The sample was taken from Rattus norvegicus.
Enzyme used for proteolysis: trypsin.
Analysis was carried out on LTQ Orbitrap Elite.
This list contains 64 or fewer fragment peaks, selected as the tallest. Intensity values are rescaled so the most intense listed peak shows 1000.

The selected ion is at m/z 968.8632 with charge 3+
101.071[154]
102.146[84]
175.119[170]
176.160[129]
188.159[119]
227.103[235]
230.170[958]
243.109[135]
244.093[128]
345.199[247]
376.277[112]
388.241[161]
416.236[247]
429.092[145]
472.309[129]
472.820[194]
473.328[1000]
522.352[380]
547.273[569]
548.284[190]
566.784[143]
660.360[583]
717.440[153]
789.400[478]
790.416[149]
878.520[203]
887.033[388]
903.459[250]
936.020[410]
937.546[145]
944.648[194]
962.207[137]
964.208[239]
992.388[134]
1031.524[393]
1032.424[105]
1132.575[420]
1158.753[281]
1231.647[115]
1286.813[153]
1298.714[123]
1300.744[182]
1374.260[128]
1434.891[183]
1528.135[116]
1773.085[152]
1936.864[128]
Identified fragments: y1 +K[TMT6plex] 376.28 | y2 +P 473.33 | y4 +NK[TMT6plex] 944.65 | y4++ 472.82 | y5++ +V 522.35 | y8++ +FQD 717.44 | y11++ +PEL 887.03 | y12++ +T 937.55 | b1 +[TMT6plex]-D 345.20 | b2 +A 416.24 | b3 +M 547.27 | b4 +L 660.36 | b5 +E 789.40 | b6 +N 903.46 | y11-NH3++ 878.52 | a2 388.24 | int. PE 227.10 | int. NQ 243.11 | int. EN 244.09 | int. NK[TMT6plex] 472.31 | imm(Q) 101.07 | whole tag 230.17
What it could be:
  [TMT6plex]-DAMLENQTPELFQDVNK[TMT6plex]PK[TMT6plex] | 99%
Matched intensity: 61%
Bond coverage: 13 of 18
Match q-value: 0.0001
Neutral mass: 2903.568 Da